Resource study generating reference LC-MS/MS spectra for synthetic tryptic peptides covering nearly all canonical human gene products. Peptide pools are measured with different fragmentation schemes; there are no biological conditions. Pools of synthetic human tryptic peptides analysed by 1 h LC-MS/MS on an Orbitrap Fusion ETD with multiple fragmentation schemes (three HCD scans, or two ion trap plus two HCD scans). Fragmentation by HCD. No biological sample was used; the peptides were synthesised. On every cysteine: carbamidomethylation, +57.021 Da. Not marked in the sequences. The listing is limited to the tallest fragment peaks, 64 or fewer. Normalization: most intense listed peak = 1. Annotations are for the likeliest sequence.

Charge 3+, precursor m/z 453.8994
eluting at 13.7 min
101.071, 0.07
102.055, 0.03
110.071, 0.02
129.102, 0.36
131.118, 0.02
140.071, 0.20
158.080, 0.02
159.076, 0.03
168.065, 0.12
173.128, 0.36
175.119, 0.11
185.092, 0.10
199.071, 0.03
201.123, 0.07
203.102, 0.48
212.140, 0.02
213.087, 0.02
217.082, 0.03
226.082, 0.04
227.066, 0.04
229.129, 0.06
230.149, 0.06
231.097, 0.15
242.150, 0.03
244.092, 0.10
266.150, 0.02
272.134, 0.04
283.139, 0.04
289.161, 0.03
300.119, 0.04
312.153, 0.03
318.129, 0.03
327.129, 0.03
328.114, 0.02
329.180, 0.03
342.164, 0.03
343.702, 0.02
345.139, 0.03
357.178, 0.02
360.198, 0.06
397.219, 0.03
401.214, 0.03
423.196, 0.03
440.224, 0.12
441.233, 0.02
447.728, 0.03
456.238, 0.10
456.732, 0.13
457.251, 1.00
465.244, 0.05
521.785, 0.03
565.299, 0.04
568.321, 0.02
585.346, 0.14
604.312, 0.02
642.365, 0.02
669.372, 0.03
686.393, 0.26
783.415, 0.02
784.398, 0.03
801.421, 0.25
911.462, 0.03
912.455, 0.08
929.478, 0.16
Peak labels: 175.119 y1 +R; 289.161 y2 +N; 360.198 y3 +A; 457.251 y4 +P; 229.129 y4++; 585.346 y5 +K; 686.393 y6 +T; 343.702 y6++; 801.421 y7 +D; 401.214 y7++; 929.478 y8 +Q; 465.244 y8++; 521.785 y9++ +L; 565.299 y10++ +S; 231.097 b2 +TE; 318.129 b3 +S; 272.134 y2-NH3; 440.224 y4-NH3; 568.321 y5-NH3; 669.372 y6-NH3; 783.415 y7-H2O; 784.398 y7-NH3; 911.462 y8-H2O; 912.455 y8-NH3; 456.238 y8-H2O++; 456.732 y8-NH3++; 213.087 b2-H2O; 300.119 b3-H2O; 203.102 a2; 173.128 int(SL-CO); 199.071 int(ES-H2O); 201.123 int(SL); 212.140 int(TK-H2O); 217.082 int(ES); 230.149 int(TK); 242.150 int(LQ); 244.092 int(QD); 283.139 int(PAN); 327.129 int(QDT-H2O); 329.180 int(SLQ); 345.139 int(QDT); 357.178 int(LQD); 101.071 immonium Q; 102.055 immonium E
Candidates, best first:
- TESLQDTKPANR [0.99]
Precursor error: -1.9 ppm; Explained intensity: 79%; Bonds covered: 10 of 11; Measured neutral mass: 1358.676 Da; Residues whose order the peaks leave open: T1-E2